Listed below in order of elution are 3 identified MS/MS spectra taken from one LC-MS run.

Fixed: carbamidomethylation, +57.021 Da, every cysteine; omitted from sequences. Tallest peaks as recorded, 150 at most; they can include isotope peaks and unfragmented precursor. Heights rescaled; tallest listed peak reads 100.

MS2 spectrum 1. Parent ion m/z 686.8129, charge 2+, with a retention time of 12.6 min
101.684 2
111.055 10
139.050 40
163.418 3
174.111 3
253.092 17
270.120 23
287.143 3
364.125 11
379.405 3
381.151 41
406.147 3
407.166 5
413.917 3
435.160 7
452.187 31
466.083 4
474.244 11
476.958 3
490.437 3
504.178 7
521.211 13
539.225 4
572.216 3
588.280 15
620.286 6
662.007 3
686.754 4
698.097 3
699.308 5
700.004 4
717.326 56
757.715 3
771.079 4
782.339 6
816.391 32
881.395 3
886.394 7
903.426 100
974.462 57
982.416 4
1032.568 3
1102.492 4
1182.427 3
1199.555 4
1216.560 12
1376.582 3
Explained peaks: y5 at 474.244, y6 at 588.280, y7 at 717.326, y8 at 816.391, y9 at 903.426, y10 at 974.462, y12 at 1216.560, y7-H2O at 699.308, y9-NH3 at 886.394, b2-H2O at 139.050, b3-H2O at 253.092, b4-H2O at 381.151, b5-H2O at 452.187, b6-H2O at 539.225
Assignment: [Acetyl]-GGNQASVENGNAGR (0.99)
Molecular formula: C52H85N21O23
Species: Homo sapiens

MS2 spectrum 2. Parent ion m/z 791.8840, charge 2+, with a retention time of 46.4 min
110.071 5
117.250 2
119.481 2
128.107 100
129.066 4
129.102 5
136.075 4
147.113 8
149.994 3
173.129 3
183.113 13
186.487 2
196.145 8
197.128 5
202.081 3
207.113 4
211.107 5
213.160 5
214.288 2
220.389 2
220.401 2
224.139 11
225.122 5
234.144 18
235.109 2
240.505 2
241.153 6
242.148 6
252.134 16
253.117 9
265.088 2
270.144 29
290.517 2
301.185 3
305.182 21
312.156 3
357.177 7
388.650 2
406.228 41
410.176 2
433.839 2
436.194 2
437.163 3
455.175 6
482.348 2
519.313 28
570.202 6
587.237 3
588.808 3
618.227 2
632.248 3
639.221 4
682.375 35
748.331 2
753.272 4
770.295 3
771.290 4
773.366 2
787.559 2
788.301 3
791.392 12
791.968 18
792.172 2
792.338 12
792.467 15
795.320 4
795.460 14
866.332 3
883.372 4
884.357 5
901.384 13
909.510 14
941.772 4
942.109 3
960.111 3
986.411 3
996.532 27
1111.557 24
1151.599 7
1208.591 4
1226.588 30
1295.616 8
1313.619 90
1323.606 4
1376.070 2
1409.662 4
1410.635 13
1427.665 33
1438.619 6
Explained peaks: y1 at 147.113, y2 at 234.144, y3 at 305.182, y4 at 406.228, y5 at 519.313, y6 at 682.375, y7 at 795.460, y8 at 909.510, y9 at 996.532, y10 at 1111.557, y11 at 1226.588, y12 at 1313.619, y13 at 1427.665, b2 at 270.144, b3 at 357.177, b7 at 788.301, b8 at 901.384, y1-H2O at 129.102, y12-H2O at 1295.616, y13-H2O at 1409.662, y13-NH3 at 1410.635, b2-H2O at 252.134, b2-NH3 at 253.117, b4-NH3 at 455.175, b5-NH3 at 570.202, b7-H2O at 770.295, b8-H2O at 883.372, b8-NH3 at 884.357, a1 at 128.107, a2 at 242.148, internal NS at 202.081, Y immonium at 136.075
Assignment: [Acetyl]-INSDDSNLYLTASK (0.99)
Molecular formula: C67H107N17O27
Species: Homo sapiens

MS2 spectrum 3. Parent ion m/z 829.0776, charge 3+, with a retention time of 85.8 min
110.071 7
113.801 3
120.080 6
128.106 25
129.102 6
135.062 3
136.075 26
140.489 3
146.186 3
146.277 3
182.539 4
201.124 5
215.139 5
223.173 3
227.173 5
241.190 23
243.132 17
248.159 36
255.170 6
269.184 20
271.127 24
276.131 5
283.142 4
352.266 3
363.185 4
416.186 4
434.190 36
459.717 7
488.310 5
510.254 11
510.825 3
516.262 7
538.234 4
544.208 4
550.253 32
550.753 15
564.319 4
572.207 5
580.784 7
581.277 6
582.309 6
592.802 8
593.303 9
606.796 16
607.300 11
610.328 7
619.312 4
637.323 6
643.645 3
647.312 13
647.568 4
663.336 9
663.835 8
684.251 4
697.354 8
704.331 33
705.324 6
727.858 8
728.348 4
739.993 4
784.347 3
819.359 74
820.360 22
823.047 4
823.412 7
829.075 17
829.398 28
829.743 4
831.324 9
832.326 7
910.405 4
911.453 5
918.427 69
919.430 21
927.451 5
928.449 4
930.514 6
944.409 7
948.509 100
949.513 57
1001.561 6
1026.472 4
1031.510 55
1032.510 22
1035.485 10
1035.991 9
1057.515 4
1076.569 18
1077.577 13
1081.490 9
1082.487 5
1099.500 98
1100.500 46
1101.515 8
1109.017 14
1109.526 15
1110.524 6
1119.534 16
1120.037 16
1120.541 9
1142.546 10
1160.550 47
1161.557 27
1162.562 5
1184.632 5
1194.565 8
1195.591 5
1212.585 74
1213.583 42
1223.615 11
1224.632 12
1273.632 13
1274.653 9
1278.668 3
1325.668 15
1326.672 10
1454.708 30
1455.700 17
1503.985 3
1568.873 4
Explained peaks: y2 at 248.159, y3 at 363.185, y4 at 510.254, y5 at 647.312, y6 at 704.331, y7 at 819.359, y8 at 918.427, y8++ at 459.717, y9 at 1031.510, y9++ at 516.262, y10 at 1160.550, y10++ at 580.784, y11 at 1273.632, y11++ at 637.323, y19++ at 1035.485, y20++ at 1109.017, b2 at 269.184, b5 at 610.328, b8 at 927.451, b10 at 1099.500, b10++ at 550.253, b11 at 1212.585, b11++ at 606.796, b12 at 1325.668, b12++ at 663.336, b13 at 1454.708, b13++ at 727.858, b20++ at 1119.534, y1-H2O at 129.102, y10-H2O at 1142.546, y19-H2O++ at 1026.472, b10-H2O at 1081.490, b11-H2O at 1194.565, a1 at 128.106, a2 at 241.190, precursor+++ at 829.075, internal LE-CO at 215.139, internal IL at 227.173, internal LE at 243.132, H immonium at 110.071, F immonium at 120.080, b10++ M+1 at 550.753, b11++ M+1 at 607.300, b12++ M+1 at 663.835, y7 M+1 at 820.360, y8 M+1 at 919.430, b8 M+1 at 928.449, y9 M+1 at 1032.510, y19++ M+1 at 1035.991, b10-H2O M+1 at 1082.487, b10 M+1 at 1100.500, y20++ M+1 at 1109.526, b20++ M+1 at 1120.037, b20++ M+2 at 1120.541, y10 M+1 at 1161.557, y10 M+2 at 1162.562, b11 M+1 at 1213.583, b12 M+1 at 1326.672, b13 M+1 at 1455.700
Assignment: [Acetyl]-LLFGHSTEGDILELVDGHFDTK (0.99)
Molecular formula: C112H169N27O37
Species: Homo sapiens

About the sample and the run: Source species: Homo sapiens. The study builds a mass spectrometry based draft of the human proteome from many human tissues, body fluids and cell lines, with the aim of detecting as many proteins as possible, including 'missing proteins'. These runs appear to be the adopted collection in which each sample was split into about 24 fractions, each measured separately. The protein sample was treated with trypsin for digestion. Fragmentation: HCD.